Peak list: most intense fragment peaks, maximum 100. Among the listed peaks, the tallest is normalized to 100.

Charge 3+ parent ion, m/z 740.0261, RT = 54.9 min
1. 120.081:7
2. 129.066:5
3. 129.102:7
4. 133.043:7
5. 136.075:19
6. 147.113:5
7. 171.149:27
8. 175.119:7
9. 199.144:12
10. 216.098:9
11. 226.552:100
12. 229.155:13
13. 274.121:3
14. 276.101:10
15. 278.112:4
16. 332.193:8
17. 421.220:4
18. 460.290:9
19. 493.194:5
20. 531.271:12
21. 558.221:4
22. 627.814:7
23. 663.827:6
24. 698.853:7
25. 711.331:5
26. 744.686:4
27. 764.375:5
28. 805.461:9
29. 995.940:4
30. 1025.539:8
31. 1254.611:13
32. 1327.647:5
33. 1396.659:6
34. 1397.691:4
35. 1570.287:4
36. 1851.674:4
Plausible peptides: {"VVTNNYMAAGGDGYTMLKGQK": 0.90}
Mods: none | Elemental formula: C95H152N26O31S2 | Monoisotopic mass: 2217.0558 Da | Precursor error: +0.3 ppm | Matched intensity: 38% | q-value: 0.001 | Neutral mass: 2217.056 Da
Fragment assignments: 129.102 -> y1-18 | 136.075 -> Imm-Y | 147.113 -> y1 | 171.149 -> a2 | 199.144 -> b2 | 274.121 -> MAA internal | 332.193 -> y3 | 460.290 -> y4 | 627.814 -> y12^2 | 698.853 -> y14^2 | 764.375 -> y15^2 | 805.461 -> y7 | 1025.539 -> y9 | 1254.611 -> y12

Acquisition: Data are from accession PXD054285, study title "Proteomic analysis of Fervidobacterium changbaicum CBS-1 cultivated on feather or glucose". Source species: Fervidobacterium changbaicum. Experimental condition: strain: CBS-1; genome: CP026721. Proteins were subjected to digestion with trypsin. The spectra were recorded on Orbitrap Exploris 480.